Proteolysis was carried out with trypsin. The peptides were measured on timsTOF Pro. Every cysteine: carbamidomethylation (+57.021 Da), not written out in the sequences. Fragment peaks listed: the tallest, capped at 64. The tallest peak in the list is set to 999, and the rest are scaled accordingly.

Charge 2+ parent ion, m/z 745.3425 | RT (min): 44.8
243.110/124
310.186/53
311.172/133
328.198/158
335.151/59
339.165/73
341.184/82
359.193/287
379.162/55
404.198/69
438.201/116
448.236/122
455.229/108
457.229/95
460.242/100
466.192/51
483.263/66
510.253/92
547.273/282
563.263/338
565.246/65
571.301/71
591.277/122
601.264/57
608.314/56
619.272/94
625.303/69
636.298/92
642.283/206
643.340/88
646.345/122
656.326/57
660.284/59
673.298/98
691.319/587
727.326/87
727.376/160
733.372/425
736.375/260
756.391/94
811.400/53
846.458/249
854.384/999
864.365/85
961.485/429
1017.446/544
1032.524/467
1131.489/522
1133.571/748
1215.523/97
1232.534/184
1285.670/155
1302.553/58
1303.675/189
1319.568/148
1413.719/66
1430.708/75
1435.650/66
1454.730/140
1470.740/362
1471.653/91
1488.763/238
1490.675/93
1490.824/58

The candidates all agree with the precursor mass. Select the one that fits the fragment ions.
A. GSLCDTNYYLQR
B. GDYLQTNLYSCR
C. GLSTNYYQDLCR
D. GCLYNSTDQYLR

Best fit: C
In terms of matched b and y ions, the counts are 1 for A, 1 for B, 12 for C and 0 for D.

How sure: 99%
Peak labels: [(335.151, "y2+"), (341.184, "b4-H2O+"), (359.193, "b4+"), (379.162, "int TNY"), (448.236, "y3+"), (455.229, "b5-H2O+"), (466.192, "int STNY"), (563.263, "y4+"), (619.272, "b6-NH3+"), (636.298, "b6+"), (660.284, "y10++"), (691.319, "y5+"), (854.384, "y6+"), (1017.446, "y7+"), (1131.489, "y8+"), (1232.534, "y9+"), (1302.553, "y10-NH3+"), (1319.568, "y10+")]